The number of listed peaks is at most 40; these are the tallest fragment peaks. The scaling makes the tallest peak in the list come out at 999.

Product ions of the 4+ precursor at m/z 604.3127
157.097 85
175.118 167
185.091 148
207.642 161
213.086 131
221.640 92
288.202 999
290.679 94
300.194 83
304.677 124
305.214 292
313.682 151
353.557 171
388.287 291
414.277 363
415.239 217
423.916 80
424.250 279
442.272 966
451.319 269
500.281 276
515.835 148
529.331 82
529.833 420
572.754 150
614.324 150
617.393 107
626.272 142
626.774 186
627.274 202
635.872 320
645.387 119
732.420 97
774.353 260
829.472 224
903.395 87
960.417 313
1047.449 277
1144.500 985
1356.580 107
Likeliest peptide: (+304.21)-HPSK(+304.21)PDPSGEC(+57.02)NPDLR
ID confidence: 99%
Other candidates: -
Modified residues: a TMTpro tag on the N-terminus, a TMTpro tag on K4 and carbamidomethylation on C11
Molecular formula: C90[13C]14H166N26[15N]4O33S
Monoisotopic mass: 2413.2305 Da
Error: -3.7 ppm
Matched intensity: 80%
Bonds covered: 12 of 15
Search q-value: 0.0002
Protein: Histone-binding protein RBBP4 (RBBP4, Q09028)
Protein positions: 157-172
Measured neutral mass: 2413.222 Da
Residues the ladder does not order: P2-S3, P5-D6, P13-D14
Fragment ions:
| m/z | ion |
|---|---|
| 288.202 | y2 |
| 1144.500 | y10 |
| 442.272 | b1 |
| 529.833 | b4(2+) |
| 414.277 | a1 |
| 635.872 | b6(2+) |
| 960.417 | y8 |
| 305.214 | cleaved tag |
| 424.250 | b6(3+) |
| 1047.449 | y9 |
| 500.281 | y4 |
| 774.353 | y6 |
| 829.472 | int. PSK(+304.21)PD |
| 353.557 | b4(3+) |
| 175.118 | y1 |
| 313.682 | b3(2+) |
| 614.324 | y5 |
| 572.754 | y10(2+) |
| 185.091 | int. PS |
| 213.086 | int. PD |
| 304.677 | b3-H2O(2+) |
| 645.387 | int. K(+304.21)PD |
| 1356.580 | y12 |
| 617.393 | int. PSK(+304.21) |
| 732.420 | int. SK(+304.21)PD |
| 221.640 | b1(2+) |
| 903.395 | y7 |
| 157.097 | int. PS-CO |

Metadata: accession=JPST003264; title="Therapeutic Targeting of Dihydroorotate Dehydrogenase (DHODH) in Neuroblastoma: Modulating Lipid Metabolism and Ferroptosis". Sample from Homo sapiens. The sample: strain: SK-N-BE(2)C; material: cells; medium: DMEM with 10% fetal bovine serum; mixed conditions: Regorafenib vs DMSO vehicle, DHODH shRNA knockdown vs LacZ control; fraction: fraction 7. Protein cleavage by trypsin. Instrument and fragmentation method: Orbitrap Fusion Lumos, HCD.